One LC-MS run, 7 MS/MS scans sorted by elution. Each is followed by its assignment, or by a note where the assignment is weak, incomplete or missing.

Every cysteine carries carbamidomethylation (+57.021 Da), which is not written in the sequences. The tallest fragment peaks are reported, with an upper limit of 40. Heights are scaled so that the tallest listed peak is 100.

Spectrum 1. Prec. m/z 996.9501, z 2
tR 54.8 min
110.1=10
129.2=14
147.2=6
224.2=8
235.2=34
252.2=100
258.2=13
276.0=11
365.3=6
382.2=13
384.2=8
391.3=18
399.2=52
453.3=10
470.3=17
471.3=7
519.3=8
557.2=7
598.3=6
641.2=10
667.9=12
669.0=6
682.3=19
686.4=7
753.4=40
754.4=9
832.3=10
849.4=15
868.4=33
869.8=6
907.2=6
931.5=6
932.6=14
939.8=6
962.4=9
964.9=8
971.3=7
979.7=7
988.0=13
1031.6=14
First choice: NHFASEYIYN(+0.98)AYKDEK, probability 0.98
PTMs: deamidation on N10; Precursor mass error: -2.2 ppm
Peak identities:
b2: 252.2
b3: 399.2
y6: 753.4
b2-NH3: 235.2
y7: 868.4
y5: 682.3
y3: 391.3
b4: 470.3
b7: 849.4
y8: 1031.6
y1-H2O: 129.2
b3-NH3: 382.2
precursor-H2O(2+): 988.0
y2-H2O: 258.2
y2: 276.0
b7-NH3: 832.3
imm(H): 110.1
b4-NH3: 453.3
b8: 962.4
y6 13C: 754.4
y4: 519.3
a2: 224.2
b5: 557.2
b6: 686.4
b4 13C: 471.3
y1: 147.2

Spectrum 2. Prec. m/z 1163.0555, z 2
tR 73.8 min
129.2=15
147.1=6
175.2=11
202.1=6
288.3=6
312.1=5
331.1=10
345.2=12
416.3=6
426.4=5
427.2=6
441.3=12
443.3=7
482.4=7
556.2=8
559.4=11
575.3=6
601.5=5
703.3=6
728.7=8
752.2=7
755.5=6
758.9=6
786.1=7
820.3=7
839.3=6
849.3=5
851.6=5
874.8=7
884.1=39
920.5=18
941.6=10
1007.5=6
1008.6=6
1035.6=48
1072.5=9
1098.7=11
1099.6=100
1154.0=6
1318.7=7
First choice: SNELDPVN(+0.98)HGDLITSMGQLQR, probability 0.95
PTMs: deamidation on N8; Precursor mass error: -4.4 ppm
Peak identities:
y16(2+): 884.1
y8: 920.5
b5: 559.4
y1: 175.2
y17(2+): 941.6
b3: 331.1
y13(2+): 728.7
y12: 1318.7
y14(2+): 786.1
y3: 416.3
b9: 1007.5
b7: 755.5
b4-NH3: 427.2
precursor-H2O(2+): 1154.0
b2: 202.1
y5: 601.5

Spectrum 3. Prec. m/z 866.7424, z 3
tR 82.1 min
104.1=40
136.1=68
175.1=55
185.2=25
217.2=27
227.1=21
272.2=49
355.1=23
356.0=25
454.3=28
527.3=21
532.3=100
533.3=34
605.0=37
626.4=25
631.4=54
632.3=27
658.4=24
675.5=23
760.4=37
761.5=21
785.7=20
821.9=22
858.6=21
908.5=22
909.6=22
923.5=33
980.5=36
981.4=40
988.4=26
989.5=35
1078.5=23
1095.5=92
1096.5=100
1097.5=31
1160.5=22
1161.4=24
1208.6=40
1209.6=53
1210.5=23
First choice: TAPEGAVANAYDMVIN(+0.98)GYEVGGGSVR, probability 0.85
PTMs: deamidation on N16; Precursor mass error: -0.5 ppm
Peak identities:
y6: 532.3
y11: 1095.5
imm(Y): 136.1
y1: 175.1
y7: 631.4
imm(M): 104.1
y12: 1208.6
y12(2+): 605.0
y8: 760.4
y10: 980.5
y6 13C: 533.3
y9: 923.5
y7 13C: 632.3
b7: 626.4
y11-NH3: 1078.5
b12: 1160.5
y8 13C: 761.5
b6: 527.3

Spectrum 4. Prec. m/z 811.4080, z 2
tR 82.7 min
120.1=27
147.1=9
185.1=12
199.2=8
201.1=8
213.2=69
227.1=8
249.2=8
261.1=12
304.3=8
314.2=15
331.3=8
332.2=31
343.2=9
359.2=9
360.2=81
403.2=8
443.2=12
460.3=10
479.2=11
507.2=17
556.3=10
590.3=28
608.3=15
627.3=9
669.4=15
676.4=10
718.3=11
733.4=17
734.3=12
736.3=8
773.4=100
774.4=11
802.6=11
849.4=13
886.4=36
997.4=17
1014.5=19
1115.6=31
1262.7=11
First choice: (+26.02)-EGFFTQLPTDELAK, probability 0.90
PTMs: an acetaldehyde adduct on the N-terminus; Precursor mass error: -1.3 ppm
Peak identities:
y7: 773.4
b3: 360.2
b2: 213.2
y8: 886.4
y10: 1115.6
a3: 332.2
b5-H2O: 590.3
imm(F): 120.1
y9: 1014.5
b4: 507.2
y9-NH3: 997.4
b5: 608.3
y3-NH3: 314.2
b7: 849.4
a2: 185.1
y4-NH3: 443.2
b6-H2O: 718.3
a4: 479.2
y11: 1262.7
precursor-H2O(2+): 802.6
y7 13C: 774.4
y6: 676.4
y4: 460.3
y1: 147.1
b3-NH3: 343.2
b6: 736.3
y2-NH3: 201.1
y3: 331.3

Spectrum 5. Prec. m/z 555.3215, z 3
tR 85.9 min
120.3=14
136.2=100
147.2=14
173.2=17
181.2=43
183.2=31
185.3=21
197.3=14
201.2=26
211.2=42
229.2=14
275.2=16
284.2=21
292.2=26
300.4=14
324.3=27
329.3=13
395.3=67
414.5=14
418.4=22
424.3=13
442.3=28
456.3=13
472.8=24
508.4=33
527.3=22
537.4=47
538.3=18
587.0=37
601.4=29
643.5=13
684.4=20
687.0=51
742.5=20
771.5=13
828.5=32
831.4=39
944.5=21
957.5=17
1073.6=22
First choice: (+26.02)-LAIALAQEGGIGFIHK, probability 0.90
PTMs: an acetaldehyde adduct on the N-terminus; Precursor mass error: -1.8 ppm
Peak identities:
b4: 395.3
b2: 211.2
b5: 508.4
y8: 828.5
a2: 183.2
y5: 601.4
b3: 324.3
y4-NH3: 527.3
y2: 284.2
y9: 957.5
y1: 147.2
imm(F): 120.3
y12(3+): 424.3
y7: 771.5

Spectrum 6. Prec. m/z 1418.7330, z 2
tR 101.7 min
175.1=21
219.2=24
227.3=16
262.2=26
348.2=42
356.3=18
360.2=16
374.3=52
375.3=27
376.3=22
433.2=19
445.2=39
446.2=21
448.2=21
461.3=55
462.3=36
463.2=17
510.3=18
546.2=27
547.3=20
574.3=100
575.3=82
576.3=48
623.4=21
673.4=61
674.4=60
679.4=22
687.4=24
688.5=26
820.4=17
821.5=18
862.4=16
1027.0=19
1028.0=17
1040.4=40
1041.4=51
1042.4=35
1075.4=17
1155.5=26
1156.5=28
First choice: IIM(+15.99)AEIPSLLGNVTVIN(+0.98)GYFPQGESR selected as M+1, probability 0.85
PTMs: oxidation on M3 and deamidation on N17
Peak identities:
b5: 574.3
y6: 673.4
b3: 374.3
y5: 576.3
y9: 1040.4
b4: 445.2
y10: 1155.5
y2: 262.2
b6: 687.4
y4: 448.2
y1: 175.1
b3-H2O: 356.3
y20(2+): 1075.4
y7: 820.4
b2: 227.3

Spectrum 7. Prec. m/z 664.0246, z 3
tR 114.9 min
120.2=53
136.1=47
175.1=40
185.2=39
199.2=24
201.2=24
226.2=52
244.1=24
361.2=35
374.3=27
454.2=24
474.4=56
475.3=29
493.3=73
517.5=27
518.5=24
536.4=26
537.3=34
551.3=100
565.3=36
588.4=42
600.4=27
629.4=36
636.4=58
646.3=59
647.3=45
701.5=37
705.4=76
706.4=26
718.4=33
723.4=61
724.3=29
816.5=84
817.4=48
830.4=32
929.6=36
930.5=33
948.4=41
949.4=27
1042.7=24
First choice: (+42.01)-LDHESVPQLIDNLLSVR, probability 0.60
Peak identities:
y7: 816.5
b6: 723.4
y4: 474.4
y7 13C: 817.4
b8: 948.4
y1: 175.1
y6: 701.5
y8: 929.6
y3: 361.2
b4: 537.3
b6 13C: 724.3
b8 13C: 949.4
y9: 1042.7

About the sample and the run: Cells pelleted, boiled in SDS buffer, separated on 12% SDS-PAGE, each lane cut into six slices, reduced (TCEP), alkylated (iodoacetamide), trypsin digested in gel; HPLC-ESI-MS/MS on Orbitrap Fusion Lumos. Conditions of this sample: organism: Salmonella enterica serovar Typhimurium; material: cells; medium: M9CA medium with glucose. Digestion of the proteins employed trypsin. Instrument for these spectra: Orbitrap Fusion Lumos. Fragments were measured at unit resolution, so match them within 0.5 m/z.